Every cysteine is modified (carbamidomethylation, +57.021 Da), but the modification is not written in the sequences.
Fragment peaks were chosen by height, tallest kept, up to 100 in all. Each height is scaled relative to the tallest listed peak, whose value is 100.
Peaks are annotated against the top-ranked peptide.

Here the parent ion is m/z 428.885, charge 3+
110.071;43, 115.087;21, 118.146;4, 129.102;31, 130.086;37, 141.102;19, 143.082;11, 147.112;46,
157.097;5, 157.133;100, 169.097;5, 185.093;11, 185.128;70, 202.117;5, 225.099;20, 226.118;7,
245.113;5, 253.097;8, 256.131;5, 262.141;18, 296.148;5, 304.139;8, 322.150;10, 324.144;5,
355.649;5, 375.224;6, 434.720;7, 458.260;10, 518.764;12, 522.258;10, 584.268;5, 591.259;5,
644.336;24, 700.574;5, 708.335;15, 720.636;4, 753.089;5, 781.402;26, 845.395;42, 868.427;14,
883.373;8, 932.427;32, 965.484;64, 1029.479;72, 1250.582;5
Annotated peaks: 147.112 (y1); 262.141 (y2); 375.224 (y3); 522.258 (y4); 708.335 (y5); 845.395 (y6); 932.427 (y7); 1029.479 (y8); 185.128 (b2); 129.102 (y1-H2O); 130.086 (y1-NH3); 245.113 (y2-NH3); 458.260 (y4-CH4SO); 644.336 (y5-CH4SO); 781.402 (y6-CH4SO); 868.427 (y7-CH4SO); 965.484 (y8-CH4SO); 157.133 (a2); 115.087 (int. AA-CO); 141.102 (int. AP-CO); 143.082 (int. AA); 157.097 (int. PS-CO); 169.097 (int. AP); 185.093 (int. PS); 225.099 (int. SH); 256.131 (int. APS); 296.148 (int. HW-CO); 304.139 (int. PSH-H2O); 322.150 (int. PSH); 324.144 (int. HW); 584.268 (int. HWM(ox)L); 110.071 (imm H)
Best match: LAAPSHWM(ox)LDK
Chance of being right: 99%
Modifications: oxidation on M8 | Calculated mass: 1283.6332 Da | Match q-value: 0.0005 | Protein match: 40S ribosomal protein S4 (DASC09_021130, A0AAV5QIW6) | Position in protein: 12-22 | Measured neutral mass: 1283.633 Da

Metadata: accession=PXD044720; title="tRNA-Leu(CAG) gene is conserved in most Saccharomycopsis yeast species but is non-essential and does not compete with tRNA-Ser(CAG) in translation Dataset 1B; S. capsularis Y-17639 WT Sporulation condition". Organism(s): Saccharomycopsis capsularis. The sample: strain: Y-17639; genotype: wild type; material: cells; medium: YM agar; time: 24 days; condition: sporulation. The proteins underwent trypsin digestion. Spectra were acquired on Q Exactive. Charge deconvolution was applied to those fragments whose charge was readable.